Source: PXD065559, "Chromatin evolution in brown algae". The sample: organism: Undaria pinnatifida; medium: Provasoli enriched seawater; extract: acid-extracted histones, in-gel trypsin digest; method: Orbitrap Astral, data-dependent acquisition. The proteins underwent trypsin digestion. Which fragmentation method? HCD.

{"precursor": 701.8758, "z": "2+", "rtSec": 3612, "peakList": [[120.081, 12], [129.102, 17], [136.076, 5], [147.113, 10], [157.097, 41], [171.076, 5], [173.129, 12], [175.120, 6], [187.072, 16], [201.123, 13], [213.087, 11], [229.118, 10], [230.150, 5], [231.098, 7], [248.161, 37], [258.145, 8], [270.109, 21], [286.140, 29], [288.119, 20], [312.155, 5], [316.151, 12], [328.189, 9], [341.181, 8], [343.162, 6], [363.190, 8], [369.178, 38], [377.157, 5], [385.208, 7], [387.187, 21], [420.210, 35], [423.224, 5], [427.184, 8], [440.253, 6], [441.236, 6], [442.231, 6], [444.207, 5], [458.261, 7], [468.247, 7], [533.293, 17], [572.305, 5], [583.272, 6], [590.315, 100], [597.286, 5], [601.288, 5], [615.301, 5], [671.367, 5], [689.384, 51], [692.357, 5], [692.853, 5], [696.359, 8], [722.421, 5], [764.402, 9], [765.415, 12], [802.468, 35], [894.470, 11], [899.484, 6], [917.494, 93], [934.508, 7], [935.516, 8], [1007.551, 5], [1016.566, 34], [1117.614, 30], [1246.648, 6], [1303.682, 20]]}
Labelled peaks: a2 = 129.102, y1 = 147.113, b2 = 157.097, int. TV-CO = 173.129, int. GE = 187.072, int. TV = 201.123, int. ET-H2O = 213.087, int. DL = 229.118, y2-H2O = 230.150, int. ET = 231.098, y2 = 248.161, a3 = 258.145, int. GET-H2O = 270.109, b3 = 286.140, int. GET = 288.119, int. TVD = 316.151, int. VDL = 328.189, int. GLGD = 343.162, y3 = 363.190, b4-H2O = 369.178, int. DLVG = 385.208, b4 = 387.187, y4 = 420.210, b5-H2O = 468.247, y5 = 533.293, y6-H2O = 572.305, b6-H2O = 583.272, y6 = 590.315, b6 = 601.288, y7-H2O = 671.367, y7 = 689.384, b7-H2O = 696.359, y8 = 802.468, y9-H2O = 899.484, y9 = 917.494, y10 = 1016.566, y11 = 1117.614, y12 = 1246.648, y13 = 1303.682
ID: VGETVDLVGLGDTK (confidence 0.99)
Mass error: +1.4 ppm
Cleavages seen: 13 of 13
Precursor neutral mass: 1401.737 Da